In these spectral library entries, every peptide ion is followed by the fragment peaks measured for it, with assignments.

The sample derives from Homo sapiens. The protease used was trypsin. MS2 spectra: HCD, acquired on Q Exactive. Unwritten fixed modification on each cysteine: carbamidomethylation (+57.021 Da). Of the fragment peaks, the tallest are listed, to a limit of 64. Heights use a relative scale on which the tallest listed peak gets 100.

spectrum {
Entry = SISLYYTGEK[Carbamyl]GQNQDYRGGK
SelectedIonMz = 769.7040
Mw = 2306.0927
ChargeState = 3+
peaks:
pic 173.128 intensité 100 (a2)
pic 174.058 intensité 5
pic 201.123 intensité 38 (b2)
pic 210.025 intensité 6
pic 240.134 intensité 4
pic 258.145 intensité 5
pic 270.144 intensité 22 (b3-H2O)
pic 276.156 intensité 4
pic 288.155 intensité 18 (b3)
pic 355.233 intensité 4
pic 364.186 intensité 6 (int SLY)
pic 383.228 intensité 13 (b4-H2O)
pic 401.241 intensité 3 (b4)
pic 433.208 intensité 3
pic 546.290 intensité 3 (b5-H2O)
pic 580.320 intensité 12 (y5)
pic 617.986 intensité 5
pic 622.800 intensité 3
pic 623.051 intensité 3
pic 626.337 intensité 5
pic 637.241 intensité 3
pic 647.313 intensité 3 (y11++)
pic 651.807 intensité 3
pic 690.319 intensité 6
pic 690.569 intensité 8
pic 690.842 intensité 6
pic 691.361 intensité 4
pic 694.818 intensité 35
pic 695.071 intensité 42
pic 695.322 intensité 35
pic 718.843 intensité 4
pic 727.893 intensité 3
pic 728.895 intensité 10
pic 731.836 intensité 3 (y13-NH3++)
pic 740.349 intensité 13 (y13++)
pic 748.372 intensité 13
pic 752.260 intensité 3
pic 763.702 intensité 3 (p-H2O+++)
pic 764.034 intensité 7 (p-NH3+++)
pic 782.360 intensité 6 (y14-NH3++)
pic 790.873 intensité 20 (y14++)
pic 804.912 intensité 8
pic 842.393 intensité 3
pic 850.902 intensité 17
pic 863.893 intensité 9 (y15-NH3++)
pic 868.406 intensité 4
pic 872.405 intensité 30 (y15++)
pic 925.324 intensité 5
pic 926.096 intensité 7
pic 927.112 intensité 3
pic 932.434 intensité 20
pic 937.442 intensité 6 (y8)
pic 945.424 intensité 14 (y16-NH3++)
pic 953.938 intensité 32 (y16++)
pic 988.976 intensité 5
pic 1010.479 intensité 8 (y17++)
pic 1023.984 intensité 4 (b17++)
pic 1032.495 intensité 29
pic 1040.344 intensité 4
pic 1045.484 intensité 15 (y18-NH3++)
pic 1053.997 intensité 36 (y18++)
pic 1090.510 intensité 4
pic 1122.530 intensité 12 (y10)
pic 1293.644 intensité 3 (y11)
}
Estimated confidence: 0.90

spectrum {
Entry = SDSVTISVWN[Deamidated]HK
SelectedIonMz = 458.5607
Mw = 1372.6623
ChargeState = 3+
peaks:
pic 110.071 intensité 12 (imm H)
pic 115.021 intensité 5
pic 115.050 intensité 10
pic 120.081 intensité 9
pic 129.102 intensité 23 (y1-H2O)
pic 130.086 intensité 5 (y1-NH3)
pic 131.081 intensité 6
pic 133.061 intensité 4
pic 136.076 intensité 8
pic 147.113 intensité 8 (y1)
pic 157.061 intensité 29
pic 159.092 intensité 8 (imm W)
pic 159.113 intensité 27
pic 175.071 intensité 22 (a2)
pic 175.119 intensité 3
pic 187.108 intensité 13
pic 187.144 intensité 23
pic 192.999 intensité 8
pic 201.123 intensité 4
pic 203.066 intensité 25 (b2)
pic 210.025 intensité 9
pic 215.139 intensité 6
pic 220.926 intensité 9
pic 236.921 intensité 4
pic 251.150 intensité 5
pic 253.936 intensité 4
pic 266.161 intensité 7 (y2-H2O)
pic 268.997 intensité 25
pic 270.145 intensité 8 (int SVT-H2O)
pic 272.088 intensité 6 (b3-H2O)
pic 281.913 intensité 14
pic 284.171 intensité 35 (y2)
pic 288.155 intensité 8 (int SVT)
pic 290.098 intensité 6 (b3)
pic 299.924 intensité 26
pic 305.913 intensité 6
pic 323.924 intensité 100
pic 324.931 intensité 7
pic 343.162 intensité 7
pic 360.164 intensité 4
pic 371.156 intensité 4 (b4-H2O)
pic 381.188 intensité 6 (y3-H2O)
pic 383.230 intensité 4
pic 396.923 intensité 23
pic 399.198 intensité 13 (y3)
pic 399.945 intensité 3
pic 414.933 intensité 41
pic 439.173 intensité 4 (int WN[Deamidated]H)
pic 454.193 intensité 4
pic 472.203 intensité 5 (b5-H2O)
pic 493.259 intensité 6 (y8++)
pic 513.887 intensité 24
pic 528.298 intensité 4
pic 531.897 intensité 6
pic 567.267 intensité 9 (y4-H2O)
pic 585.278 intensité 20 (y4)
pic 629.344 intensité 8
pic 647.353 intensité 4
pic 666.305 intensité 7
pic 684.345 intensité 7 (y5)
pic 753.367 intensité 10 (y6-H2O)
pic 771.377 intensité 28 (y6)
pic 884.461 intensité 6 (y7)
pic 985.509 intensité 11 (y8)
}
Estimated confidence: 0.99